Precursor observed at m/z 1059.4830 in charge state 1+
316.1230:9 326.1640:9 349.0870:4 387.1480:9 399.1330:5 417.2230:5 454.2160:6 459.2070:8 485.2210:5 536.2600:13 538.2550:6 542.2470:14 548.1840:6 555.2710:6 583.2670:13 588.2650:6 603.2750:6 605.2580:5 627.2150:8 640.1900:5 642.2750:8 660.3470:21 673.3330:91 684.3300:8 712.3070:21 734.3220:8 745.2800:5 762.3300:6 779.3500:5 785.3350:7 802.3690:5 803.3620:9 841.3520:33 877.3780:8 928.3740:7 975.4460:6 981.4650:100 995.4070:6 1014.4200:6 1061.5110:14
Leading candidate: GEAEPVEESL
Est. probability: 0.99
Modified residues: none; Monoisotopic mass: 1058.4768 Da; Matched intensity: 42%; Bond coverage: 6 of 9; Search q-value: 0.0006; Protein match: Ankyrin repeat domain-containing protein 11 (ANKRD11, Q6UB99); Protein's organism: Homo sapiens; Measured neutral mass: 1058.476 Da
Fragment annotation:
- 673.3330: y6
- 802.3690: y7
- 387.1480: b4
- 583.2670: b6
- 712.3070: b7
- 841.3520: b8
- 928.3740: b9
- 459.2070: y4-H2O
- 555.2710: a6
- 326.1640: internal-EPV
- 542.2470: internal-PVEES

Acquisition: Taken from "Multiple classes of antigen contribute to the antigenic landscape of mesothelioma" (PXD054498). Taxonomy: Homo sapiens. The sample: material: pleural effusion cells; clinical group: epithelioid malignant pleural mesothelioma; extract: HLA class I peptides (W6/32 immunoprecipitation). Enzyme field: none; sample not digested. Spectra were acquired on Bruker Daltonics timsTOF series.